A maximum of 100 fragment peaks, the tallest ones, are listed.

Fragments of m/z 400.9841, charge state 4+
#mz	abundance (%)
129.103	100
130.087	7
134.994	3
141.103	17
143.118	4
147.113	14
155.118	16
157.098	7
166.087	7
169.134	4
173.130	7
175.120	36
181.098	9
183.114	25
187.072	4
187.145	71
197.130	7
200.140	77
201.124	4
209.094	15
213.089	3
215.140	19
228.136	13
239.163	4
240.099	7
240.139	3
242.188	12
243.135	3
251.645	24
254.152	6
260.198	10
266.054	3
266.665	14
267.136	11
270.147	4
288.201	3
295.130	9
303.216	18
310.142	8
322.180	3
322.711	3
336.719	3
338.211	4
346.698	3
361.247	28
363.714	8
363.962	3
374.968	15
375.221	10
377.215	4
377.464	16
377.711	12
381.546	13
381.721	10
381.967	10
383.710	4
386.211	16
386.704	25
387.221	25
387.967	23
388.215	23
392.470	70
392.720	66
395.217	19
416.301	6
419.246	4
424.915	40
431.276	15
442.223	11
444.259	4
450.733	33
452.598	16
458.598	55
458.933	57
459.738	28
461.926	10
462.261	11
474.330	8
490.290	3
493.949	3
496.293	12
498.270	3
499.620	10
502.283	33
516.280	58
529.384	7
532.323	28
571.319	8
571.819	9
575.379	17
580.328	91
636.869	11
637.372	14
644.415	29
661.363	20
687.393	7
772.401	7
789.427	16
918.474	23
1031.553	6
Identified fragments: [(175.120, "y1 +R"), (303.216, "y2 +K"), (431.276, "y3 +Q"), (532.323, "y4 +T"), (266.665, "y4²⁺"), (661.363, "y5 +E"), (789.427, "y6 +Q"), (395.217, "y6²⁺"), (918.474, "y7 +E"), (459.738, "y7²⁺"), (1031.553, "y8 +I"), (516.280, "y8²⁺"), (580.328, "y9²⁺ +K"), (387.221, "y9³⁺"), (636.869, "y10²⁺ +L"), (424.915, "y10³⁺"), (687.393, "y11²⁺ +T"), (458.598, "y11³⁺"), (496.293, "y12³⁺ +L"), (228.136, "b2 +NL"), (322.180, "y5-H2O²⁺"), (772.401, "y6-NH3"), (386.211, "y6-H2O²⁺"), (386.704, "y6-NH3²⁺"), (450.733, "y7-H2O²⁺"), (571.319, "y9-H2O²⁺"), (571.819, "y9-NH3²⁺"), (462.261, "b8-NH3²⁺"), (200.140, "a2"), (187.145, "int LT-CO"), (197.130, "int LT-H2O"), (215.140, "int LT"), (242.188, "int LK"), (243.135, "int IE"), (458.933, "y11³⁺ 13C"), (637.372, "y10²⁺ 13C")]
Best candidate: NLTLKIEQETQKR, 99%
Mods: none
Elemental formula: C68H121N21O23
Calculated mass: 1599.8944 Da
Error: +8.0 ppm
Explained intensity: 52%
Bonds covered: 12 of 12
Organism: Homo sapiens
Order not fixed by the main ion series: none

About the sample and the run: Organism of origin: Homo sapiens. Cleaved with trypsin. The peptide ions were fragmented by HCD.